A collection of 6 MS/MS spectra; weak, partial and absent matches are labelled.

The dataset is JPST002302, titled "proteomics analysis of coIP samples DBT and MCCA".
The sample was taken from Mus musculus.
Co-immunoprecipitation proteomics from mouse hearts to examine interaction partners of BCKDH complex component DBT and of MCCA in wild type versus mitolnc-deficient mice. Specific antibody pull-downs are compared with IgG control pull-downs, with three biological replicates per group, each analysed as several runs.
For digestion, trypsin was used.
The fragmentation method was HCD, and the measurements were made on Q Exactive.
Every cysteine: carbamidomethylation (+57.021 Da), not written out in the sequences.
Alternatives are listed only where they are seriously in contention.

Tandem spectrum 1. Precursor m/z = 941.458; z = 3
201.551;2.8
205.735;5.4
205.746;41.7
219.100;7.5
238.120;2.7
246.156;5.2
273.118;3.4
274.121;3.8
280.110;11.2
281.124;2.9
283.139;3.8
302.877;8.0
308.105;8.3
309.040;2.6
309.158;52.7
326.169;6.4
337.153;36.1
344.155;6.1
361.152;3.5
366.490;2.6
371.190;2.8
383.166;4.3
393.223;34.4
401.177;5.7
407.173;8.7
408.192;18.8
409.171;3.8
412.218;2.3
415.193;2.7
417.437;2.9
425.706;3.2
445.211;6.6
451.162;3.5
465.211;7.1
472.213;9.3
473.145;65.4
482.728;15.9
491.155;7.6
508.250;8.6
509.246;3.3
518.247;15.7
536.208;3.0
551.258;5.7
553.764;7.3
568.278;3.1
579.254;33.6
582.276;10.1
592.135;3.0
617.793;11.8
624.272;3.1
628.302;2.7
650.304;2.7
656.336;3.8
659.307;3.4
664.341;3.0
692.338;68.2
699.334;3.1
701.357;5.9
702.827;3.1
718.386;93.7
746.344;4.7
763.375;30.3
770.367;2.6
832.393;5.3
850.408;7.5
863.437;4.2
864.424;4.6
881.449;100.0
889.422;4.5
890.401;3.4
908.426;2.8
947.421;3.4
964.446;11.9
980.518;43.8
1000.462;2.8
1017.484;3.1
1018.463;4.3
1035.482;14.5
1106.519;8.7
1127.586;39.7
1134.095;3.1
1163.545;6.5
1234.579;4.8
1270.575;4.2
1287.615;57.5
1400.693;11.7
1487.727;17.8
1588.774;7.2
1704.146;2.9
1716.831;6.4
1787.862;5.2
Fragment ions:
246.156 → y2
393.223 → y3
508.250 → y4
718.386 → y6
881.449 → y7
980.518 → y8
1127.586 → y9
1287.615 → y10
1400.693 → y11
1487.727 → y12
1588.774 → y13
1716.831 → y15
1787.862 → y16
337.153 → b2
408.192 → b3
465.211 → b4
579.254 → b5
692.338 → b6
763.375 → b7
850.408 → b8
964.446 → b10
1035.482 → b11
1106.519 → b12
1163.545 → b13
1234.579 → b14
701.357 → y6-NH3
863.437 → y7-H2O
864.424 → y7-NH3
746.344 → b7-NH3
832.393 → b8-H2O
889.422 → b9-H2O
890.401 → b9-NH3
947.421 → b10-NH3
1017.484 → b11-H2O
1018.463 → b11-NH3
309.158 → a2
551.258 → a5
664.341 → a6
273.118 → internal-ASGG
274.121 → internal-LC
280.110 → internal-CF-CO
308.105 → internal-CF
326.169 → internal-PLD
361.152 → internal-SLC
407.173 → internal-CFV
Assignment: [Delta:H(2)C(2)]-YFAGNLASGGAAGATSLCFVYPLDFAR
Chance of being right: 0.80

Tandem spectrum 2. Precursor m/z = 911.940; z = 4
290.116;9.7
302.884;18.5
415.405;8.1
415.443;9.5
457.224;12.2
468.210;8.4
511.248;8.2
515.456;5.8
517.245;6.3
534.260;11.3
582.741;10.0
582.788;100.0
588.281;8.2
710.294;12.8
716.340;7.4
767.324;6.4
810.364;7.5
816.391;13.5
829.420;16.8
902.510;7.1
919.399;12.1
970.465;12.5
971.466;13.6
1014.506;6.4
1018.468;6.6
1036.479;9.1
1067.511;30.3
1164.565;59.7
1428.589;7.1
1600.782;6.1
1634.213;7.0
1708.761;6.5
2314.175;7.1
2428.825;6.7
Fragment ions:
816.391 → y7
457.224 → y8++
970.465 → y9
1067.511 → y10
534.260 → y10++
1164.565 → y11
582.788 → y11++
290.116 → b3
517.245 → b5
588.281 → b6
716.340 → b8
829.420 → b9
468.210 → internal-PSDPA
511.248 → internal-PAVAGD
971.466 → y9 iso1
Assignment: AM[Oxidation]AINAAGIGPPSEPSDPAVAGDPIYPPGPPSCPEVK at M+2
Chance of being right: 0.90

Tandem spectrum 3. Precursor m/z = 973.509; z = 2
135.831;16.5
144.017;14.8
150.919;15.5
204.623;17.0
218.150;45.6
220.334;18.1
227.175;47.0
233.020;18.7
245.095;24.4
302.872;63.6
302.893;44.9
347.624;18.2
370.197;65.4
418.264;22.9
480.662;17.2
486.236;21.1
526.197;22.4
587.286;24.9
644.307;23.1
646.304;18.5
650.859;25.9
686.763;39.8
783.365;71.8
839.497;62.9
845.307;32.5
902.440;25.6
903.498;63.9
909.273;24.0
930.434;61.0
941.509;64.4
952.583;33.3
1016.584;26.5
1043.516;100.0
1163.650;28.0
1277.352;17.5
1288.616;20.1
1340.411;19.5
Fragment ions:
218.150 → y2
418.264 → y4
903.498 → y8
1016.584 → y9
1163.650 → y10
650.859 → y11++
370.197 → b3
646.304 → b5
783.365 → b6
930.434 → b7
1043.516 → b8
644.307 → b10++
839.497 → y8-CH4SO
952.583 → y9-CH4SO
227.175 → a2
902.440 → a7
941.509 → p-CH4SO++
245.095 → internal-PM[Oxidation]
486.236 → internal-PM[Oxidation]LQ
587.286 → internal-PM[Oxidation]LQT
Assignment: [Acetyl]-VLDFEHFLPM[Oxidation]LQTVAK
Chance of being right: 0.85

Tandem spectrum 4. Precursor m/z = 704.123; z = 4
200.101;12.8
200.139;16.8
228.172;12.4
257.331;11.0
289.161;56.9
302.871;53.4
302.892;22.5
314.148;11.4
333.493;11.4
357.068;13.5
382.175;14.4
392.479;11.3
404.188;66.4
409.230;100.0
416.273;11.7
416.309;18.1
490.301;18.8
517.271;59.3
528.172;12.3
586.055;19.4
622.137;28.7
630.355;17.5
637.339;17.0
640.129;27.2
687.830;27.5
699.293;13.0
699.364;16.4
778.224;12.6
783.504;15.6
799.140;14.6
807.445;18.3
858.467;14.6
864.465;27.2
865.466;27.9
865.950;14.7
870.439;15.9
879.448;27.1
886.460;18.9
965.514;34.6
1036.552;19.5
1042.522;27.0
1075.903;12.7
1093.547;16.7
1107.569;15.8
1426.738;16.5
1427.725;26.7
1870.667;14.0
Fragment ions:
409.230 → y3
637.339 → y5
807.445 → y7
864.465 → y8
965.514 → y9
1036.552 → y10
699.364 → y20+++
490.301 → b4
886.460 → b8-H2O
865.466 → y8 iso1
Assignment: KFITPESTVM[Oxidation]LLEAQAATGGIIDPHR at M+2
Chance of being right: 0.90

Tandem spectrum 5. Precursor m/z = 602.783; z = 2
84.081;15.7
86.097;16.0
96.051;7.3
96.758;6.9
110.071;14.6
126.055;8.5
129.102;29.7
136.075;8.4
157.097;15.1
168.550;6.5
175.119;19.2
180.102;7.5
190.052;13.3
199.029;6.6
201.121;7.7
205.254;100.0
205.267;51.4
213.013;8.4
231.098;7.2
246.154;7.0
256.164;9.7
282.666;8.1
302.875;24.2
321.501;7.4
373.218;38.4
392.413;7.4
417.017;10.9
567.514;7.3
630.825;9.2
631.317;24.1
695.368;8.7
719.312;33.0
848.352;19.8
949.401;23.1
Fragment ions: none
Assignment: no peptide assigned

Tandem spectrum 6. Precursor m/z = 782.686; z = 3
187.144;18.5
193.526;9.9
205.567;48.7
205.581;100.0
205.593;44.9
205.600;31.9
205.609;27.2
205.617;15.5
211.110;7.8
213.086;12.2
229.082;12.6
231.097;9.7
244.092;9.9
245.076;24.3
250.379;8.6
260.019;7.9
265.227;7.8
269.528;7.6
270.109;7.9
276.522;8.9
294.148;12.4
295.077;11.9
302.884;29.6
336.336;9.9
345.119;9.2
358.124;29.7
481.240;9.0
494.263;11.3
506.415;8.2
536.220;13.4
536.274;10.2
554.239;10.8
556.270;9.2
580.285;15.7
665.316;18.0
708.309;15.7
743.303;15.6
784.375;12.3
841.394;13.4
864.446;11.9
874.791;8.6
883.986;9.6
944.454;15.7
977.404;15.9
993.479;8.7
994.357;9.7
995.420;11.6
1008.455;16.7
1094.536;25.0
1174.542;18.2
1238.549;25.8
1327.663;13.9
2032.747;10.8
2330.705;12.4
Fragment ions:
294.148 → y2
536.274 → y4
665.316 → y5
1008.455 → y8
1238.549 → y10
295.077 → b2
536.220 → b4
708.309 → b6
995.420 → b9
944.454 → y8-CH4SO
1174.542 → y10-CH4SO
977.404 → b9-H2O
Assignment: MM[Dioxidation]LQATGETITEDDIEELM[Oxidation]K
Chance of being right: 0.20
Competing matches: M[Dioxidation]MLQATGETITEDDIEELM[Oxidation]K [0.20]